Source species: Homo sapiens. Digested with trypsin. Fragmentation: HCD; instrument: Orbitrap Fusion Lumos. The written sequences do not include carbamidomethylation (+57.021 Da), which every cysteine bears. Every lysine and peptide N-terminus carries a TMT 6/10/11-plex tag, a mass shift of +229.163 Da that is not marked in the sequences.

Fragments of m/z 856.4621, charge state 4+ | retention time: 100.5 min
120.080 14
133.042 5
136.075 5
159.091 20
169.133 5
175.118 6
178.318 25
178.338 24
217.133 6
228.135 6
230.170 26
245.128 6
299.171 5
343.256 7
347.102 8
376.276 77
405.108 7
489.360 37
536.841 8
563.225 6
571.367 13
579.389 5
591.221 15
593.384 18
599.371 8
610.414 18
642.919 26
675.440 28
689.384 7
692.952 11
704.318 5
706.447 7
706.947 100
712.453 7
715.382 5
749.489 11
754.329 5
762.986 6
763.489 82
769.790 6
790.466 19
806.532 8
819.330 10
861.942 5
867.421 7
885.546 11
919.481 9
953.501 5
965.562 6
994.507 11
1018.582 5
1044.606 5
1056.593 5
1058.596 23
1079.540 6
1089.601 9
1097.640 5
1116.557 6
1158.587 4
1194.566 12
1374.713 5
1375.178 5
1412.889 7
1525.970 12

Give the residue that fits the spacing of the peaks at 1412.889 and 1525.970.
Delta = 113.081; match: leucine or isoleucine (L/I) (residue mass 113.084).

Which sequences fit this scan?
ILDSGKIVQIPFCGEIDCEDWIK
Chance of being right: 0.99
Lower-ranked matches: nothing close

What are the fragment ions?
706.947 → b9++
763.489 → b10++
376.276 → y1
489.360 → y2
675.440 → y3
230.170 → cleaved tag
642.919 → b8++
1058.596 → b15++
159.091 → W immonium
790.466 → y4
593.384 → b7++
591.221 → int PFCGE
120.080 → F immonium
571.367 → b3
1194.566 → y7
1525.970 → b10
885.546 → b12++
536.841 → b6++
347.102 → int CGE
343.256 → b1
1412.889 → b9
405.108 → int DCE
245.128 → int PF
217.133 → int PF-CO
1079.540 → y6
965.562 → b13++
228.135 → int VQ
1374.713 → b20++
133.042 → C(cam) immonium